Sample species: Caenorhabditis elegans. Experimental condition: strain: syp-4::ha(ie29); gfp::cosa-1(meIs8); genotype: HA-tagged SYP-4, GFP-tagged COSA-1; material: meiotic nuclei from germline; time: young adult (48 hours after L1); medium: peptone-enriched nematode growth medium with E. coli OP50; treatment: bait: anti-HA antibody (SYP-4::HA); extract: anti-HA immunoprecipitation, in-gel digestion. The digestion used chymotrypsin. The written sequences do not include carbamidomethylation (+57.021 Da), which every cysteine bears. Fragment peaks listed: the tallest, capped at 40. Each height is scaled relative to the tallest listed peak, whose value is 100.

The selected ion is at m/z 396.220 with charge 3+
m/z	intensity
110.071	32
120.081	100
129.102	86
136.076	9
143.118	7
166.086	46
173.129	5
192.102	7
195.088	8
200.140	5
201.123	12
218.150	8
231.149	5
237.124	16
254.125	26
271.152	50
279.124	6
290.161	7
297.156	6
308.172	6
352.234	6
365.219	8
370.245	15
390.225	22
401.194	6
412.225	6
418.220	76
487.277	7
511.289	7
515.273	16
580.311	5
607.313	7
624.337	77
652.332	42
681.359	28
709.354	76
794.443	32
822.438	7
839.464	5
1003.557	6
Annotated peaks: 166.086 = y1, 237.124 = y2, 365.219 = y3, 271.152 = b2, 418.220 = b3, 515.273 = b4, 652.332 = b5, 709.354 = b6, 822.438 = b7, 511.289 = b9 2+, 254.125 = b2-NH3, 401.194 = b3-NH3, 1003.557 = b9-H2O, 487.277 = a4, 624.337 = a5, 681.359 = a6, 794.443 = a7, 195.088 = internal HG, 200.140 = internal KA, 308.172 = internal HGI, 370.245 = internal GIKA, 110.071 = immonium H, 120.081 = immonium F
Rank 1: NRFPHGIKAF
Posterior probability: 99%
PTMs: none
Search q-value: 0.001
Protein: Asparagine--tRNA ligase, cytoplasmic (nars-1, Q19722)
Location: 435-444
Species: Caenorhabditis elegans
Observed mass: 1185.638 Da
Residues the ladder does not order: N1-R2